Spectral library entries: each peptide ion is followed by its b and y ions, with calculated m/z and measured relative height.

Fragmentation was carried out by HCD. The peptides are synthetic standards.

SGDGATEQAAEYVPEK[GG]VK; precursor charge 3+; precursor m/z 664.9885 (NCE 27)
145.06 ... 3 (b2)
147.11 ... 2 (y1)
260.09 ... 4 (b3)
357.71 ... 29 (y5++)
388.15 ... 3 (b5)
407.25 ... 3 (y6++)
488.32 ... 3 (y3)
489.19 ... 1 (b6)
617.36 ... 4 (y4)
618.24 ... 2 (b7)
714.41 ... 100 (y5)
746.30 ... 4 (b8)
803.41 ... 3 (y13++)
813.48 ... 11 (y6)
817.33 ... 7 (b9)
867.44 ... 1 (y15++)
888.37 ... 6 (b10)
976.55 ... 9 (y7)
1017.41 ... 23 (b11)
1105.59 ... 6 (y8)
1176.63 ... 4 (y9)
1180.48 ... 12 (b12)
1247.66 ... 2 (y10)
1279.54 ... 1 (b13)

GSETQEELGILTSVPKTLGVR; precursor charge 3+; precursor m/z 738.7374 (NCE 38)
145.06 ... 10 (b2)
175.12 ... 13 (y1)
274.10 ... 4 (b3)
274.19 ... 1 (y2)
331.21 ... 5 (y3)
337.22 ... 2 (y6++)
375.15 ... 7 (b4)
385.75 ... 11 (y7++)
435.28 ... 2 (y8++)
444.29 ... 6 (y4)
478.80 ... 1 (y9++)
529.32 ... 6 (y10++)
545.34 ... 13 (y5)
585.86 ... 7 (y11++)
670.92 ... 5 (y13++)
673.44 ... 6 (y6)
727.46 ... 5 (y14++)
770.49 ... 100 (y7)
791.98 ... 1 (y15++)
869.56 ... 13 (y8)
956.59 ... 30 (y9)
1057.64 ... 47 (y10)
1170.72 ... 38 (y11)
1283.80 ... 5 (y12)
1340.83 ... 14 (y13)
1453.91 ... 3 (y14)
1582.95 ... 1 (y15)

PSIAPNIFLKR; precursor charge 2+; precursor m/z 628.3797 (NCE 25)
175.12 ... 9 (y1)
185.09 ... 18 (b2)
298.18 ... 29 (b3)
303.21 ... 17 (y2)
338.73 ... 8 (y5++)
369.21 ... 39 (b4)
416.30 ... 15 (y3)
444.28 ... 9 (y7++)
466.27 ... 1 (b5)
479.80 ... 14 (y8++)
536.34 ... 18 (y9++)
563.37 ... 11 (y4)
579.85 ... 15 (y10++)
580.31 ... 5 (b6)
676.45 ... 41 (y5)
693.39 ... 6 (b7)
790.49 ... 11 (y6)
840.46 ... 5 (b8)
887.55 ... 100 (y7)
958.58 ... 33 (y8)
1071.67 ... 15 (y9)
1081.64 ... 2 (b10)
1158.70 ... 12 (y10)

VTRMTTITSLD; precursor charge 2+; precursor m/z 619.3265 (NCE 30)
134.04 ... 15 (y1)
201.12 ... 60 (b2)
247.13 ... 87 (y2)
334.16 ... 14 (y3)
345.68 ... 20 (b6++)
402.23 ... 20 (b7++)
435.21 ... 18 (y4)
452.75 ... 27 (b8++)
496.27 ... 18 (b9++)
589.31 ... 12 (b5)
690.36 ... 48 (b6)
803.44 ... 93 (b7)
904.49 ... 64 (b8)
991.52 ... 100 (b9)

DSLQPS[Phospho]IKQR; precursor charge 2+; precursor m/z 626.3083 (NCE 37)
175.12 ... 100 (y1)
203.07 ... 69 (b2)
303.18 ... 40 (y2)
316.15 ... 49 (b3)
431.27 ... 42 (y3)
544.36 ... 38 (y4)
568.79 ... 16 (y9++)
808.41 ... 22 (y6)

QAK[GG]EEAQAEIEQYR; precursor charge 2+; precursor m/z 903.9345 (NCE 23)
175.12 ... 17 (y1)
200.10 ... 4 (b2)
338.18 ... 20 (y2)
442.24 ... 41 (b3)
466.24 ... 34 (y3)
571.28 ... 11 (b4)
595.28 ... 70 (y4)
700.33 ... 19 (b5)
708.37 ... 51 (y5)
771.36 ... 19 (b6)
804.39 ... 90 (y12++)
837.41 ... 51 (y6)
839.91 ... 23 (y13++)
899.42 ... 20 (b7)
908.45 ... 100 (y7)
970.46 ... 11 (b8)
1036.51 ... 61 (y8)
1099.50 ... 10 (b9)
1107.54 ... 64 (y9)
1212.59 ... 16 (b10)
1236.59 ... 53 (y10)
1341.63 ... 7 (b11)
1365.63 ... 58 (y11)
1469.69 ... 5 (b12)
1607.77 ... 7 (y12)
1632.75 ... 4 (b13)

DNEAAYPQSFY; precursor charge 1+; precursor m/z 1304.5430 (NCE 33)
182.08 ... 6 (y1)
230.08 ... 11 (b2)
329.15 ... 8 (y2)
359.12 ... 15 (b3)
416.18 ... 3 (y3)
430.16 ... 27 (b4)
501.19 ... 24 (b5)
544.24 ... 4 (y4)
641.29 ... 100 (y5)
664.26 ... 8 (b6)
804.36 ... 15 (y6)

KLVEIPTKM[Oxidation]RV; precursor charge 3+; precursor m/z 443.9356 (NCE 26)
242.19 ... 6 (b2)
275.16 ... 3 (y4++)
325.69 ... 1 (y5++)
341.25 ... 3 (b3)
374.21 ... 59 (y6++)
421.22 ... 11 (y3)
430.75 ... 49 (y7++)
455.29 ... 5 (b8++)
470.30 ... 18 (b4)
495.28 ... 23 (y8++)
544.81 ... 95 (y9++)
549.32 ... 12 (y4)
583.38 ... 21 (b5)
601.35 ... 100 (y10++)
606.86 ... 3 (b10++)
650.37 ... 13 (y5)
747.42 ... 47 (y6)
781.48 ... 2 (b7)
860.50 ... 3 (y7)
989.54 ... 6 (y8)

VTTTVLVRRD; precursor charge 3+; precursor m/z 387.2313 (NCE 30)
134.04 ... 10 (y1)
201.12 ... 10 (b2)
290.15 ... 2 (y2)
329.70 ... 2 (y5++)
379.24 ... 4 (y6++)
429.76 ... 13 (y7++)
480.29 ... 79 (y8++)
530.81 ... 100 (y9++)
658.40 ... 2 (y5)

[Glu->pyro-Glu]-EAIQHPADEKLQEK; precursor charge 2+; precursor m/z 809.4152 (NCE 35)
147.11 ... 8 (y1)
276.16 ... 15 (y2)
296.16 ... 22 (b3)
404.21 ... 12 (y3)
424.22 ... 10 (b4)
517.30 ... 31 (y4)
529.28 ... 10 (y9++)
561.28 ... 57 (b5)
597.81 ... 15 (y10++)
607.81 ... 3 (b11++)
645.39 ... 11 (y5)
658.33 ... 4 (b6)
661.84 ... 1 (y11++)
671.84 ... 3 (b12++)
718.38 ... 1 (y12++)
729.37 ... 6 (b7)
736.36 ... 4 (b13++)
774.44 ... 15 (y6)
844.39 ... 15 (b8)
889.46 ... 7 (y7)
960.50 ... 10 (y8)
973.44 ... 19 (b9)
1057.55 ... 100 (y9)
1101.53 ... 9 (b10)
1194.61 ... 10 (y10)
1214.62 ... 5 (b11)
1342.68 ... 4 (b12)